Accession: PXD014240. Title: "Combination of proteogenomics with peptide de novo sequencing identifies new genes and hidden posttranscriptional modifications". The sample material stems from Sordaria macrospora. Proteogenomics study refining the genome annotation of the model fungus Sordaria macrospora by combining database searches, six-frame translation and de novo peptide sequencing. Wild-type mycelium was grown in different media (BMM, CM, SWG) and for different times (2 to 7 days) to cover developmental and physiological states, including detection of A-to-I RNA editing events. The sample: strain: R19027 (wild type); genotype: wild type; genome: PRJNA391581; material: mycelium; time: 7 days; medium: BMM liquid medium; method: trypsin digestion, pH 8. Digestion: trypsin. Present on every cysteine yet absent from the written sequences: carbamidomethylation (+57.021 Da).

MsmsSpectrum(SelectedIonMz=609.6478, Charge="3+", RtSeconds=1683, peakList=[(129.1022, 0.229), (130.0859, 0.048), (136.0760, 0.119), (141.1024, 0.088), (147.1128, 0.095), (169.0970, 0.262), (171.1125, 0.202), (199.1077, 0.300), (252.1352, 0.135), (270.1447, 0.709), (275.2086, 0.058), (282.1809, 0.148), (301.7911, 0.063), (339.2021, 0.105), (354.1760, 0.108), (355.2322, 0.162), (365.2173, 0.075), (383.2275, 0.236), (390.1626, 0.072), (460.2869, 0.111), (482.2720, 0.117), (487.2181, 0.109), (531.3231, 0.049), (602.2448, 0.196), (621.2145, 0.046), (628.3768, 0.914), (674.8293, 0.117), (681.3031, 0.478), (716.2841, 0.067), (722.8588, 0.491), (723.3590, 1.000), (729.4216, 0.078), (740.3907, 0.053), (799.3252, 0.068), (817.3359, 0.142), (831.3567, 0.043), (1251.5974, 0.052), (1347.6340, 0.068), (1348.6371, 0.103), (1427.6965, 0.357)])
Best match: TPALPPYEDNTPAGQKK
Confidence in the match: 99%
Also possible: none
PTMs: none
Calculated mass: 1825.9210 Da
Mass error: +0.3 ppm
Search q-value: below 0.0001
Protein match: Valine--tRNA ligase, mitochondrial (SMACR_05409, A0A8S8ZMW2)
Protein's organism: Sordaria macrospora
Neutral mass: 1825.922 Da
Explained peaks: 129.1022 -> y1-H2O, 130.0859 -> y1-NH3, 136.0760 -> Imm-Y, 141.1024 -> int(PA-CO), 147.1128 -> y1, 169.0970 -> int(PA), 171.1125 -> a2, 199.1077 -> b2, 252.1352 -> b3-H2O, 270.1447 -> b3, 275.2086 -> y2, 282.1809 -> int(PAL), 354.1760 -> int(PAGQ), 355.2322 -> a4, 365.2173 -> y7++, 383.2275 -> b4, 390.1626 -> int(PYE), 460.2869 -> y4, 482.2720 -> int(PAGQK), 487.2181 -> int(PPYE), 531.3231 -> y5, 602.2448 -> int(PPYED), 628.3768 -> y6, 716.2841 -> int(PPYEDN), 722.8588 -> y13++, 729.4216 -> y7, 740.3907 -> b7, 1347.6340 -> y12, 1348.6371 -> y12 M+1, 1427.6965 -> y13-NH3